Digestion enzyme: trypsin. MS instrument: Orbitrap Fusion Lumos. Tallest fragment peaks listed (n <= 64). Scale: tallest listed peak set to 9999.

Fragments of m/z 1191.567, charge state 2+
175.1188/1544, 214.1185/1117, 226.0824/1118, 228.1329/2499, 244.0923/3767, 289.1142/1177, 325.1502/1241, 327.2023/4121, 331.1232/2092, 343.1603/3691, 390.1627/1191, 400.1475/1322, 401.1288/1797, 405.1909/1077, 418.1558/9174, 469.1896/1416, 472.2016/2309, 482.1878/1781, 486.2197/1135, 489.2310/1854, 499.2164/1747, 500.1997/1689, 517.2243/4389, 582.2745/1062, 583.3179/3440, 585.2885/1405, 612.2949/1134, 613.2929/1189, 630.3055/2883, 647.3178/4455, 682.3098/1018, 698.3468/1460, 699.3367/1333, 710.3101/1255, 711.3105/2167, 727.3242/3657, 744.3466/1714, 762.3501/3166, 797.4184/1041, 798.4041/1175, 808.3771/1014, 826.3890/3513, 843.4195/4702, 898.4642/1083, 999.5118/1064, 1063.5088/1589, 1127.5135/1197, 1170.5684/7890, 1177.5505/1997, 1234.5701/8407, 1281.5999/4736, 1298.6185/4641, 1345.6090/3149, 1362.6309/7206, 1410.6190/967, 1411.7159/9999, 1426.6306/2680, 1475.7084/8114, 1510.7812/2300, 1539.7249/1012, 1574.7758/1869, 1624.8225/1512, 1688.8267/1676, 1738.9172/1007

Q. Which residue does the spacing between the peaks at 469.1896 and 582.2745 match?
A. Gap: 113.0849 | Match: leucine or isoleucine (L/I) | Residue mass: 113.0841

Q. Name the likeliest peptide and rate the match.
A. SSNEVLNVIQGNTTVDELM[Oxidation]M[Oxidation]R
Conf.: almost certain

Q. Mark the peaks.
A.
* 175.1188 = y1
* 469.1896 = y3
* 582.2745 = y4
* 711.3105 = y5
* 1127.5135 = y9
* 1426.6306 = y12
* 1539.7249 = y13
* 289.1142 = b3
* 418.1558 = b4
* 517.2243 = b5
* 630.3055 = b6
* 744.3466 = b7
* 843.4195 = b8
* 405.1909 = y3-CH4SO
* 647.3178 = y5-CH4SO
* 1063.5088 = y9-CH4SO
* 1177.5505 = y10-CH4SO
* 1234.5701 = y11-CH4SO
* 1362.6309 = y12-CH4SO
* 1475.7084 = y13-CH4SO
* 1574.7758 = y14-CH4SO
* 1688.8267 = y15-CH4SO
* 400.1475 = b4-H2O
* 401.1288 = b4-NH3
* 499.2164 = b5-H2O
* 500.1997 = b5-NH3
* 612.2949 = b6-H2O
* 727.3242 = b7-NH3
* 826.3890 = b8-NH3
* 390.1627 = a4
* 489.2310 = a5
* 325.1502 = NEV-H2O internal
* 327.2023 = VLN internal
* 331.1232 = SNE internal
* 343.1603 = NEV internal

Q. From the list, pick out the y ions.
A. y1, y3, y4, y5, y9, y12 and y13.